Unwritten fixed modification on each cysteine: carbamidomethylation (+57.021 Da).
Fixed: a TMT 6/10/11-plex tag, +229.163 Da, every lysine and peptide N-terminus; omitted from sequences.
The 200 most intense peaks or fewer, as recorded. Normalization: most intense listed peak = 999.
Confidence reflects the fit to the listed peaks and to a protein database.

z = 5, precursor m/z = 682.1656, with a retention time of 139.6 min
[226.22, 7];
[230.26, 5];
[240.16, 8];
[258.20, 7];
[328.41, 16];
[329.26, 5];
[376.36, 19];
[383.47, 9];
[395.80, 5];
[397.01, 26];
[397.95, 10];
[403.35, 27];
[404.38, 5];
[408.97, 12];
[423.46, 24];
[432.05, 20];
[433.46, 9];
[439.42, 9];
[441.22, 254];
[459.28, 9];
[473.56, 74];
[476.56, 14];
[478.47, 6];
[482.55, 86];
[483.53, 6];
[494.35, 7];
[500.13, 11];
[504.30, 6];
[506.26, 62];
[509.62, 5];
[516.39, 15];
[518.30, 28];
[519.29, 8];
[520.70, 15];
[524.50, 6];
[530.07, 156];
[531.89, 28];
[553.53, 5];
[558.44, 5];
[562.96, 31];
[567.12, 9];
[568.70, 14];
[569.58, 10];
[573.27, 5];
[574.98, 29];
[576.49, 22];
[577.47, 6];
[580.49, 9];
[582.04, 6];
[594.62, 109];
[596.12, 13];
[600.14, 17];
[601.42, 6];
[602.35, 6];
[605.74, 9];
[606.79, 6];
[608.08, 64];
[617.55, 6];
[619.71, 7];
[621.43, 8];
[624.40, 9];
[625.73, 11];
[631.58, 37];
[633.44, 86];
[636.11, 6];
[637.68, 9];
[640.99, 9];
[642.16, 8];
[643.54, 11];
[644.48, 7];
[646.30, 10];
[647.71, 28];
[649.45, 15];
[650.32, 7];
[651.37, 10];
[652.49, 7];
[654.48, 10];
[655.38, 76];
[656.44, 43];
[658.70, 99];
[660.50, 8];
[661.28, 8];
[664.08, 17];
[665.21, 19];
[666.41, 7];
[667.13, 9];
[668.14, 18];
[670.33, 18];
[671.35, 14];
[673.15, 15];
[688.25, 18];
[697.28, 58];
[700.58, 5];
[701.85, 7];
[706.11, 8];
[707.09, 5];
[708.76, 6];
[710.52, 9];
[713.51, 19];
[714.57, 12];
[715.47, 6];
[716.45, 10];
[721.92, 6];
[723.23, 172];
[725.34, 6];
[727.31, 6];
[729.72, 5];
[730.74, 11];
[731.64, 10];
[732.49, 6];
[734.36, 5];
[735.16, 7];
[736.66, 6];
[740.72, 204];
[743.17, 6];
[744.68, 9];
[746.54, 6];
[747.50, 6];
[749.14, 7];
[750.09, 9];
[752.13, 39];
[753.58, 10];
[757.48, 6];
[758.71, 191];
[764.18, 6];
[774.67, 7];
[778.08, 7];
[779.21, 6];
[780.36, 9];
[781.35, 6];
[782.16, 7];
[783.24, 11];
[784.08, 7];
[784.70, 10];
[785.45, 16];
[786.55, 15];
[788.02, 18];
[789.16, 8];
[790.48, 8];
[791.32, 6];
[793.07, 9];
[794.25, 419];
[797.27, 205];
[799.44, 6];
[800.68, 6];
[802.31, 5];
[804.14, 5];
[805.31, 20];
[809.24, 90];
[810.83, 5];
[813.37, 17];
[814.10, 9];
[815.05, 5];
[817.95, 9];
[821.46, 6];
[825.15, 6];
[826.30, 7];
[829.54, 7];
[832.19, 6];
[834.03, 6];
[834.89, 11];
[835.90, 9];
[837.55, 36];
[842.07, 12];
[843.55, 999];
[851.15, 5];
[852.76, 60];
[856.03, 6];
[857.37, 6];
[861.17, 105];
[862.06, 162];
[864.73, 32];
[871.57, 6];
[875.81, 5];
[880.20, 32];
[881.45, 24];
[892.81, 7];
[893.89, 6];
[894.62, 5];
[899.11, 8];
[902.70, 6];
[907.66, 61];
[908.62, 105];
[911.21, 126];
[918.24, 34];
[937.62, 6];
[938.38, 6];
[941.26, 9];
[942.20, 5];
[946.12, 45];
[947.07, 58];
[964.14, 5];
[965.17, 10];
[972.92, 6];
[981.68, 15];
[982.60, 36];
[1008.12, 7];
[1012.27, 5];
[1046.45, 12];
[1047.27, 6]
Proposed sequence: TQKEIEQEAAVELSQLRDPQHDLDR [99%]
Modifications: only the fixed ones | Matched intensity: 48% | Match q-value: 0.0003 | Protein's organism: Homo sapiens | Residues whose order the peaks leave open: T1-I5, V11-E12, L13-L16, R17-Q20, L23-R25
Fragment ions: b11^2+ or b18^3+ = 843.55, b10^2+ = 794.25, y13^2+ = 797.27, y12^2+ or y19^3+ = 740.72, b9^2+ = 758.71, b8^2+ = 723.23, b5^2+ = 530.07, y15^2+ = 911.21, b6^2+ = 594.62, b7^2+ = 658.70, y5 = 655.38, y5 M+1 = 656.44, y4 = 518.30, y3 = 403.35, y9^2+ = 576.49, y4 M+1 = 519.29, y3 M+1 = 404.38

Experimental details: The analysed material came from Homo sapiens. The sample: run type: fraction series; material: hiPSC-derived pancreatic endocrine cells and adult pancreatic islets (mixed in TMT pool); extract: basic pH reversed-phase peptide fraction. Proteolysis was carried out with trypsin. The instrument was Orbitrap Fusion, and the fragmentation method was CID. Fragment masses are of low resolution, good to about 0.5 m/z.